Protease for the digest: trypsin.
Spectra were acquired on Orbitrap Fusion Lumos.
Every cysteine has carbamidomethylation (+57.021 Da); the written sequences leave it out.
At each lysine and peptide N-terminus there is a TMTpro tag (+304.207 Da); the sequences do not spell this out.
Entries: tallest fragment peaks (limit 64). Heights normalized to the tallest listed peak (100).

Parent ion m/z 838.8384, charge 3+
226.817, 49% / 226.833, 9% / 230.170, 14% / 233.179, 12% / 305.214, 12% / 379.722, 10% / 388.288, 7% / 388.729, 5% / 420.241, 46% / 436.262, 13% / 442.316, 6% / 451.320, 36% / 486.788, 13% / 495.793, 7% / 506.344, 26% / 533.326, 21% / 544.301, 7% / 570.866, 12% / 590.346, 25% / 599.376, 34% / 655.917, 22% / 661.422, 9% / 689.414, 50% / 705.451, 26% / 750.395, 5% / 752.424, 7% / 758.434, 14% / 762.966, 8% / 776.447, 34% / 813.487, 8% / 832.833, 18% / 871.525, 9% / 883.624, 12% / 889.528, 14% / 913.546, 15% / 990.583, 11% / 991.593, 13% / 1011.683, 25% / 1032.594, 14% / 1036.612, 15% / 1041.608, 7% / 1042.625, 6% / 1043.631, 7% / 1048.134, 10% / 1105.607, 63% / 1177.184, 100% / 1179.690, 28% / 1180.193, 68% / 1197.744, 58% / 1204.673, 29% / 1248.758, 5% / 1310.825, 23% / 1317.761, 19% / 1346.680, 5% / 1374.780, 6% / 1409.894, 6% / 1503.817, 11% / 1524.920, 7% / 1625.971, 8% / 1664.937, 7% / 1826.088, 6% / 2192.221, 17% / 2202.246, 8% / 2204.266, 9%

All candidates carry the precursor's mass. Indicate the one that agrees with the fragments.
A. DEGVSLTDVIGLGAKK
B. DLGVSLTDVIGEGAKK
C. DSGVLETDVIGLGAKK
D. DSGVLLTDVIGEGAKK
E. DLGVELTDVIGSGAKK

It's B: DLGVSLTDVIGEGAKK.

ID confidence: 0.99
Identified fragments: 305.214: cleaved tag | 420.241: b1 | 442.316: y2++ | 451.320: y1 | 506.344: y4++ | 533.326: b2 | 570.866: y5++ | 590.346: b3 | 599.376: y6++ | 655.917: y7++ | 661.422: a4 | 689.414: b4 | 705.451: y8++ | 758.434: b5-H2O | 762.966: y9++ | 776.447: b5 | 813.487: y10++ | 832.833: prec-H2O+++ | 871.525: b6-H2O | 883.624: y2 | 889.528: b6 | 913.546: y12++ | 990.583: b7 | 991.593: y14++ | 1011.683: y4 | 1032.594: b15++ | 1048.134: y15++ | 1105.607: b8 | 1197.744: y6 | 1204.673: b9 | 1310.825: y7 | 1317.761: b10 | 1374.780: b11 | 1409.894: y8 | 1503.817: b12 | 1524.920: y9 | 1625.971: y10 | 1826.088: y12